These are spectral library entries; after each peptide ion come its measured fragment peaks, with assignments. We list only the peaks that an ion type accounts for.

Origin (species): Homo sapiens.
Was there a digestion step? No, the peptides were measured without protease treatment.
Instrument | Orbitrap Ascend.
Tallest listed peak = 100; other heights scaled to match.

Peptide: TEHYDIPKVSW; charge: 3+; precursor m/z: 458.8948
110.071 <12> imm. H
136.076 <4> imm. Y
159.092 <12> imm. W
203.103 <4> a2
205.097 <9> y1
226.155 <29> PK internal
249.098 <3> EH-H2O internal
267.109 <2> EH internal
292.131 <7> y2
299.672 <2> y5-H2O++
301.129 <3> HY internal
314.622 <4> b5-H2O++
325.224 <22> PKV internal
350.146 <6> b3-H2O
368.157 <18> b3
391.197 <3> y3
412.256 <8> PKVS internal
416.156 <25> HYD internal
519.293 <6> y4
531.221 <6> b4
545.199 <7> EHYD internal
598.334 <4> y5-H2O
616.346 <73> y5
628.237 <11> b5-H2O
646.247 <100> b5
731.338 <18> a6
759.332 <17> b6
ID confidence: 99%